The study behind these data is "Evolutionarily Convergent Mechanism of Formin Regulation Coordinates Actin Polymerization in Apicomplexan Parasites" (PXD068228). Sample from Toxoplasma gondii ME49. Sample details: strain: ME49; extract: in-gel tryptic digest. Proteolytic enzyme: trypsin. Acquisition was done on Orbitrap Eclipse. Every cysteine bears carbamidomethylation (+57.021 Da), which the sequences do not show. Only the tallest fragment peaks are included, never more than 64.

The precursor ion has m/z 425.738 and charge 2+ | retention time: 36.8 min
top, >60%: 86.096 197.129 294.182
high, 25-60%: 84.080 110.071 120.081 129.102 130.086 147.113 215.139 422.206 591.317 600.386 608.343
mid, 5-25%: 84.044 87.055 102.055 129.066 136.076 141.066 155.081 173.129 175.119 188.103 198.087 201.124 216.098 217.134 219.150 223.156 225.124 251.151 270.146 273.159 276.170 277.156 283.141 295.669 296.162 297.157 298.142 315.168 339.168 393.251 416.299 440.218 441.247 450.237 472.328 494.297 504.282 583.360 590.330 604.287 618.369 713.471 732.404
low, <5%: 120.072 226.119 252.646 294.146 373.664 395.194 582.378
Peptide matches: {"ELNTVFK": "99%"}
Elemental formula: C39H63N9O12 | Calculated monoisotopic mass: 849.4596 Da | Bond coverage: 5 of 6 | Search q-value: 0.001 | Species: Toxoplasma gondii | Neutral mass: 849.461 Da | Order not fixed by the main ion series: E1-L2
Peak labels:
y1 147.11
y2 294.18
y3 393.25
y4 494.30
y5 608.34
y1-H2O 129.10
y1-NH3 130.09
y2-H2O 276.17
y2-NH3 277.16
y5-H2O 590.33
y5-NH3 591.32
y5-H2O 2+ 295.67
y5-NH3 2+ 296.16
b2-H2O 225.12
b3-H2O 339.17
b4-H2O 440.22
a1 102.06
a2 215.14
int TV-CO 173.13
int NT-CO 188.10
int NT-H2O 198.09
int TV 201.12
int NT 216.10
int NTV-H2O 297.16
int NTV 315.17
imm. E-H2O 84.04
imm. K-NH3 84.08
imm. L/I 86.10
imm. N 87.06
imm. F 120.08